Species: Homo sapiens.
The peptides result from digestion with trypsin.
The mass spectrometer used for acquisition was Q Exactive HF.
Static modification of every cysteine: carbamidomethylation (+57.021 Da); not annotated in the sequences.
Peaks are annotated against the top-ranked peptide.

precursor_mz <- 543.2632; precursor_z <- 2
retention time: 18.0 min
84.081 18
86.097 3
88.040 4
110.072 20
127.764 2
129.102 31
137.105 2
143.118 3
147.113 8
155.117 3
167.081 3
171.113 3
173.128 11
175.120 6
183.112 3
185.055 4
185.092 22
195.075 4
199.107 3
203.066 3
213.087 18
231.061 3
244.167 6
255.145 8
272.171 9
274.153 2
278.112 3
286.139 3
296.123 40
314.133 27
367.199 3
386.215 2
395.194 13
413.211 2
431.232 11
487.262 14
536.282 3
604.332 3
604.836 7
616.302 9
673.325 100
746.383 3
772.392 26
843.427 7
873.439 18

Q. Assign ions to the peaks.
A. 175.120 = y1 +R, 272.171 = y2 +P, 386.215 = y3 +N, 487.262 = y4 +T, 616.302 = y5 +E, 673.325 = y6 +G, 772.392 = y7 +V, 873.439 = y8 +T, 213.087 = b2 +DP, 314.133 = b3 +T, 255.145 = y2-NH3, 195.075 = b2-H2O, 296.123 = b3-H2O, 395.194 = b4-H2O, 88.040 = a1, 185.092 = a2, 286.139 = a3, 171.113 = internal PT-CO, 199.107 = internal PT

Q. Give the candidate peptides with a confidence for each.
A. DPTVGETNPR (prob. 0.99)